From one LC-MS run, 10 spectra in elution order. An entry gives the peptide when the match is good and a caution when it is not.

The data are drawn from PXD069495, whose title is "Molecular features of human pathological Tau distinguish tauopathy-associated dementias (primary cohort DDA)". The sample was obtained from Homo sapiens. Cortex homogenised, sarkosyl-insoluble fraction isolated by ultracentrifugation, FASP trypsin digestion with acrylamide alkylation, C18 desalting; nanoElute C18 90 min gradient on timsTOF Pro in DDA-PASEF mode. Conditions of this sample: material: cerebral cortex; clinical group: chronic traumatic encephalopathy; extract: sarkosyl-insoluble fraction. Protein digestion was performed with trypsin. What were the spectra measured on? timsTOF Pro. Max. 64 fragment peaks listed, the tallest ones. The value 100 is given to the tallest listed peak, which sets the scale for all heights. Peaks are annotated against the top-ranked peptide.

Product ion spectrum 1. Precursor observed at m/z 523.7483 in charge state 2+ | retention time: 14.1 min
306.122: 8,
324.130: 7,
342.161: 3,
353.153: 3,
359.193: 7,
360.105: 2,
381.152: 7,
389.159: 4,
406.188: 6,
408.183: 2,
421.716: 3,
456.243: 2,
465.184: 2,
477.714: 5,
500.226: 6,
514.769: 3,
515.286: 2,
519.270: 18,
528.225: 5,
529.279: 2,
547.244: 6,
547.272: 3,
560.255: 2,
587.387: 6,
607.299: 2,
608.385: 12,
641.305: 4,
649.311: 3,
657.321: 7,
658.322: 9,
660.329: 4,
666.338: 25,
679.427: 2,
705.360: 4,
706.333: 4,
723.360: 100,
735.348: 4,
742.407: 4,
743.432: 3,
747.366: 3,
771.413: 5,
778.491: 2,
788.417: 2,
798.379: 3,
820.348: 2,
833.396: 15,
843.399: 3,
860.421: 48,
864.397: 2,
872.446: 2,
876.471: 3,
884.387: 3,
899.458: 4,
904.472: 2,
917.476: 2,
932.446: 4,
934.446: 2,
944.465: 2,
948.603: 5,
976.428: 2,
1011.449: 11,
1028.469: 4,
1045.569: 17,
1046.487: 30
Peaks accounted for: y3 406.188, y4 519.270, y5 666.338, y6 723.360, y7 860.421, b3 324.130, b4 381.152, b5 528.225, b6 641.305, y3-NH3 389.159, y5-NH3 649.311, y6-NH3 706.333, y7-NH3 843.399, b3-H2O 306.122, a5 500.226, precursor 1046.487
Assignment: GEHGFIGC[Propionamide]R
How sure: confident
Other contenders: n/a
Share of listed intensity explained: 58% | Residues whose order the peaks leave open: G1-E2, G7-R9

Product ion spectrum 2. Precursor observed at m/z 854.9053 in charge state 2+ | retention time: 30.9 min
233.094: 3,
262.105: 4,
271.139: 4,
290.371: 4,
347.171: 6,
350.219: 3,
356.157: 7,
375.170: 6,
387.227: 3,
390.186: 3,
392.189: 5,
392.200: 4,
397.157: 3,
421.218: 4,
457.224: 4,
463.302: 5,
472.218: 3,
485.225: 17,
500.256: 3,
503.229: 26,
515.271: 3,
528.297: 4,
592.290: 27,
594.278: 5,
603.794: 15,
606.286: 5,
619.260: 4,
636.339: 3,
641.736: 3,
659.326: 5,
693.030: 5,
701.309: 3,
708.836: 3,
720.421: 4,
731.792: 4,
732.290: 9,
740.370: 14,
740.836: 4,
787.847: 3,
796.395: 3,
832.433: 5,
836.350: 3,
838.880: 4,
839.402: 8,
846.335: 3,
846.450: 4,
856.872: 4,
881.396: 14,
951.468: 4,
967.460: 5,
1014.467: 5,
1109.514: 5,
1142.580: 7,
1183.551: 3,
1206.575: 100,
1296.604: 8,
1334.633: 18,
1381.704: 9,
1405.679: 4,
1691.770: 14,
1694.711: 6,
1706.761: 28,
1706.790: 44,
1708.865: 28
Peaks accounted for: y3 421.218, y5 592.290, y10 1109.514, y11 1206.575, y11²⁺ 603.794, y12 1334.633, y13 1405.679, b2 233.094, b4 375.170, b5 503.229, y11-CH4SO 1142.580, b5-H2O 485.225, AAQ internal 271.139
Assignment: MTAAQPSETTVGNM[Oxidation]VR
How sure: probable
Other contenders: n/a
Share of listed intensity explained: 41% | Residues whose order the peaks leave open: M1-T2, S7-V11, G12-N13, M14-R16

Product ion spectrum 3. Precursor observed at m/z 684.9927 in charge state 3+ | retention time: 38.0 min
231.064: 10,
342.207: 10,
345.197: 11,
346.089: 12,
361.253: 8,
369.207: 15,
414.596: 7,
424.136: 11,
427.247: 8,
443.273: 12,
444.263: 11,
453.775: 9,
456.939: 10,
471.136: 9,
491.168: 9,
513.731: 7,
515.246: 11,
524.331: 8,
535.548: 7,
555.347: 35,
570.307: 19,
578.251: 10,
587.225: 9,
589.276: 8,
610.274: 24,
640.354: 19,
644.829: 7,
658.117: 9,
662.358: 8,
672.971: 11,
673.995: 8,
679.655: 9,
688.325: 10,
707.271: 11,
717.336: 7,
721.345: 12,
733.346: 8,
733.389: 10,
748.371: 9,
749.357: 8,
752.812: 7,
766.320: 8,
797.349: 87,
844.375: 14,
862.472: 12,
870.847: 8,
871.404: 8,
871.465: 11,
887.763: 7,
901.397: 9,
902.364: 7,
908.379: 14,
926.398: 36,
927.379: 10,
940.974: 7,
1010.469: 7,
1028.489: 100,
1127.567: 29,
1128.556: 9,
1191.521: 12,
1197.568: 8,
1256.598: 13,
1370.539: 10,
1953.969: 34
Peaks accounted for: y6 797.349, y7 926.398, y11 1370.539, b5 555.347, b6²⁺ 342.207, b9 1028.489, b10 1127.567, b11 1256.598, y7-H2O 908.379, y10-CH4SO 1191.521, b9-H2O 1010.469, DDD internal 346.089
Assignment: KDVVIQDDDVEC[Propionamide]TM[Oxidation]VEK
How sure: probable
Other contenders: n/a
Share of listed intensity explained: 40% | Residues whose order the peaks leave open: K1-I5, C12-K17

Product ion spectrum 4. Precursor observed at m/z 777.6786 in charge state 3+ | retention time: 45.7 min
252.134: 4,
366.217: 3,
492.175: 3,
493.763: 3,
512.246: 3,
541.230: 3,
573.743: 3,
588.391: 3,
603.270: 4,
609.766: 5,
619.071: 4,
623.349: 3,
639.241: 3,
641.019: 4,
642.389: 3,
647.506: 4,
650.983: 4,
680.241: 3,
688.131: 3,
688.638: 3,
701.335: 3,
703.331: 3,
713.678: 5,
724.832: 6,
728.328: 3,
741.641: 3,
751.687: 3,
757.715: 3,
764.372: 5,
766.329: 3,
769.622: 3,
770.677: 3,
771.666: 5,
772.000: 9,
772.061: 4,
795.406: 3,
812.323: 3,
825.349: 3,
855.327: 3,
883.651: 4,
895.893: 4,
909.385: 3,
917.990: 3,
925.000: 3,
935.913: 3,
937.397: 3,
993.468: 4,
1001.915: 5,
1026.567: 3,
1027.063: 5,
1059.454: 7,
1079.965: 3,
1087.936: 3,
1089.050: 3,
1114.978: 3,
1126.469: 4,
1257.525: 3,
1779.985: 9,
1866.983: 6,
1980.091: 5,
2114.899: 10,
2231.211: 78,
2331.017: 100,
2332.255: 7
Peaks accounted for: y9²⁺ 603.270, y13²⁺ 825.349, y15²⁺ 937.397, y16²⁺ 1001.915, b10 1126.469, precursor-H2O³⁺ 771.666, precursor-NH3³⁺ 772.000
Assignment: SQLESHSDQNMHQAEEWFK
How sure: probable
Other contenders: n/a
Share of listed intensity explained: 8% | Residues whose order the peaks leave open: S1-L3, S5-H6, S7-N10, M11-K19

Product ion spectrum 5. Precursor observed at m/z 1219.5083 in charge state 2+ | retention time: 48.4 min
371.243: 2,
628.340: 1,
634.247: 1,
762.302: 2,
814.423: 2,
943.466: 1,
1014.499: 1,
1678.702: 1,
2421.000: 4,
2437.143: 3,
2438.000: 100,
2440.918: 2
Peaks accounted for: y3 371.243, y5 628.340, y6 814.423, y7 943.466, y8 1014.499, b6 634.247, b7 762.302, precursor 2438.000
Assignment: SADC[Propionamide]SVQTDDEDSAEWEQPVR
How sure: probable
Other contenders: n/a
Share of listed intensity explained: 91% | Residues whose order the peaks leave open: S1-V6, T8-S13, E17-Q18, P19-R21

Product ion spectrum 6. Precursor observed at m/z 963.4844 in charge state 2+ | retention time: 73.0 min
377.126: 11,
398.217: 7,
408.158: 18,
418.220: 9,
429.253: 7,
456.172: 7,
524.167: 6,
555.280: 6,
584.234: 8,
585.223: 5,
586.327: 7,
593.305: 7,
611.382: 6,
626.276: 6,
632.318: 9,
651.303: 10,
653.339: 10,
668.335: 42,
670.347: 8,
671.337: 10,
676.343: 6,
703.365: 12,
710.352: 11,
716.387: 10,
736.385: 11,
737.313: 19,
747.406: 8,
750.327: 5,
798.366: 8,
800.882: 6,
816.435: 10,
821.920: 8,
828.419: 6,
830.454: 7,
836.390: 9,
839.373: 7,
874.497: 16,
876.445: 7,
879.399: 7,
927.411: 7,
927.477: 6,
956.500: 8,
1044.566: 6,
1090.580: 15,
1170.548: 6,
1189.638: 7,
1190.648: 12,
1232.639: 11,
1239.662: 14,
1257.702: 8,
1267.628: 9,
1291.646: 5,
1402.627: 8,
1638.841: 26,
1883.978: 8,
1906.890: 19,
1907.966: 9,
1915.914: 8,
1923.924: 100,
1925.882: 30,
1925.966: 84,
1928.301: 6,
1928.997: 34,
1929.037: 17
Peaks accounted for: y14 1638.841, b6 611.382, b11-H2O 1170.548, precursor 1925.966
Assignment: SVTPLLM[Oxidation]AC[Propionamide]NAYELSVK
How sure: possible
Other contenders: n/a

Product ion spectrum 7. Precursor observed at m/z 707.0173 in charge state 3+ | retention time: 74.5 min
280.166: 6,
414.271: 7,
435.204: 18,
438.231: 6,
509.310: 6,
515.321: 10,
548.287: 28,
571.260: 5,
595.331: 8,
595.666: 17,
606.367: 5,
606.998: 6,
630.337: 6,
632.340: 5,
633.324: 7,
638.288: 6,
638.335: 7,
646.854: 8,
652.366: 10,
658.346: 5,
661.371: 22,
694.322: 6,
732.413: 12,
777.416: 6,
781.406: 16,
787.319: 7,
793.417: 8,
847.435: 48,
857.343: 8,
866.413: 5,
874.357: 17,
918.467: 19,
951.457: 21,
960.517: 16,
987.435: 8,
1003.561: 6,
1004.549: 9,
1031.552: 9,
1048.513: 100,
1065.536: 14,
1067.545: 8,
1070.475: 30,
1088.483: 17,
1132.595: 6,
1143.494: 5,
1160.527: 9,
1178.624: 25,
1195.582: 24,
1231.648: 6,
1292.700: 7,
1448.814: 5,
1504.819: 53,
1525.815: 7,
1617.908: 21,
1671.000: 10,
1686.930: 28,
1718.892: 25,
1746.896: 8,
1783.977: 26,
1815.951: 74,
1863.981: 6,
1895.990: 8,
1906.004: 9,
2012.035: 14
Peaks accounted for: y3 435.204, y4 548.287, y5 661.371, y6 732.413, y7 847.435, y8 960.517, y9 1031.552, y10 1132.595, b7 787.319, b8 874.357, b9 987.435, b10 1088.483, b13²⁺ 694.322, y12-NH3²⁺ 658.346, b8-NH3 857.343, b10-H2O 1070.475, b11-H2O²⁺ 571.260
Assignment: DANDKNESLTALDALIC[Propionamide]NK
How sure: confident
Other contenders: n/a
Share of listed intensity explained: 27% | Residues whose order the peaks leave open: D1-E7, C17-K19

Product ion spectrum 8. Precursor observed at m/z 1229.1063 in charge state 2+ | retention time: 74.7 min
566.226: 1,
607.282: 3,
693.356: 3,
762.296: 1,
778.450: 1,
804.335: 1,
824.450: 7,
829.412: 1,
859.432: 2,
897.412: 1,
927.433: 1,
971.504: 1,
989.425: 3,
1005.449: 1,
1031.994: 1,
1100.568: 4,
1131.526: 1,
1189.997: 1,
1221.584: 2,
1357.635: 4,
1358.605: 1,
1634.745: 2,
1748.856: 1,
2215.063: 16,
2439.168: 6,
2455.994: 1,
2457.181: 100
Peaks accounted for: y8 989.425, y12 1357.635, y20 2215.063, b8 824.450, b9 971.504, b10 1100.568, b7-H2O 693.356, precursor 2457.181
Assignment: ELPGSQVIFEGPTLGQQEDQER
How sure: probable
Other contenders: n/a
Share of listed intensity explained: 82% | Residues whose order the peaks leave open: E1-L2, P3-I8, G11-L14, G15-R22

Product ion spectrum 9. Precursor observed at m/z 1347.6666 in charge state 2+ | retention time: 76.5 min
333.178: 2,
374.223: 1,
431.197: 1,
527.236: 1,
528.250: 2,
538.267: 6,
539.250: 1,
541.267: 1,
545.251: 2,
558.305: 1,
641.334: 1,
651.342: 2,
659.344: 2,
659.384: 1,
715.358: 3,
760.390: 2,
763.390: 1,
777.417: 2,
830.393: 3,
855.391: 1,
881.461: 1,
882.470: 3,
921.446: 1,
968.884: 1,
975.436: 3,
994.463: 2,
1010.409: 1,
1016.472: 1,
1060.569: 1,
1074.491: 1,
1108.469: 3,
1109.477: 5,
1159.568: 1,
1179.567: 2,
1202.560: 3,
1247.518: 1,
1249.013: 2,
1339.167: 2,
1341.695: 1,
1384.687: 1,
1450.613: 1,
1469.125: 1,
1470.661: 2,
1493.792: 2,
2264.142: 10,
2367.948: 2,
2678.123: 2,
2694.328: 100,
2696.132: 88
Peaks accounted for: y8 881.461, y23 2264.142, b4 431.197, b5 528.250, b12 1202.560, precursor-NH3²⁺ 1339.167, precursor 2694.328
Assignment: EIGMPFSQGPGTPATTAVAPC[Propionamide]PAGLPR
How sure: possible
Other contenders: n/a

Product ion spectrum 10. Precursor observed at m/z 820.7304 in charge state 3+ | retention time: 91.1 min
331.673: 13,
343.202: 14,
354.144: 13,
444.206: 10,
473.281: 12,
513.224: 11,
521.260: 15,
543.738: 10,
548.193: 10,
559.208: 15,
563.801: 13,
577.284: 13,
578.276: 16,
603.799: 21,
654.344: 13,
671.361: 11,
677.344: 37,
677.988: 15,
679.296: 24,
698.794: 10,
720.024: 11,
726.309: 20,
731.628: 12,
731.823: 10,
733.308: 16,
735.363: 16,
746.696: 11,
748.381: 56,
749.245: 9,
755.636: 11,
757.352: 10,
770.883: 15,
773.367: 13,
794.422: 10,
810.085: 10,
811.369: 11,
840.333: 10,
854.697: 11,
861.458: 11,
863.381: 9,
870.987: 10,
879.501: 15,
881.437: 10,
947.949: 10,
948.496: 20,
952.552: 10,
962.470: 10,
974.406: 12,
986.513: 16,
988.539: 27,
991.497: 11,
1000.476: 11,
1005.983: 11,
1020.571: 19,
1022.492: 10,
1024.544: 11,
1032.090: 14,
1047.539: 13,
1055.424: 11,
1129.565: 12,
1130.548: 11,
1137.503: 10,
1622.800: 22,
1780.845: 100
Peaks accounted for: y4 521.260, y5 578.276, y6 677.344, y7 748.381, y8 861.458, y9 948.496
Assignment: FIEC[Propionamide]YIAEQNMVSIAVGC[Propionamide]ATR
How sure: probable
Other contenders: n/a
Share of listed intensity explained: 16% | Residues whose order the peaks leave open: F1-V12, C18-R21